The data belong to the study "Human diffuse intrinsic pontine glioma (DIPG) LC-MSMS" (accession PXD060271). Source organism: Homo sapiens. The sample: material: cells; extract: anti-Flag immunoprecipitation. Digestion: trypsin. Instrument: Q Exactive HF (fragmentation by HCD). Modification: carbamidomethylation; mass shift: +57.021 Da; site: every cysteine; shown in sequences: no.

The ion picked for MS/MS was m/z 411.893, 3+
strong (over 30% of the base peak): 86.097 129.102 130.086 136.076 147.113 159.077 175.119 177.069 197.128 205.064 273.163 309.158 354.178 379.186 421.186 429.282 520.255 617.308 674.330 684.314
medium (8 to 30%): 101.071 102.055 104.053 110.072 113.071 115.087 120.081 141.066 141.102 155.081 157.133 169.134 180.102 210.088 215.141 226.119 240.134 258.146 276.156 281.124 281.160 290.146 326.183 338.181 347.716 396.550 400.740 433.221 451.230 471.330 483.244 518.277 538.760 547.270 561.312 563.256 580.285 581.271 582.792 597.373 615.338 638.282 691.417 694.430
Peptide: DAPGAGAPPAPGKK [highly likely]
PTMs: none | Calculated mass: 1232.6513 Da | Matched intensity: 18% | From protein: Serine/threonine-protein phosphatase 6 regulatory subunit 2 (PPP6R2, O75170) | Protein positions: 686-699 | Organism: Homo sapiens | Observed mass: 1232.657 Da | Residues the ladder does not order: D1-A7, P9-A10, P11-K13
Fragment matches: y1-H2O = 129.102, y1 = 147.113, y4 = 429.282, a2 = 159.077, y1-NH3 = 130.086, y6 = 597.373, y7 = 694.430, y7²⁺ = 347.716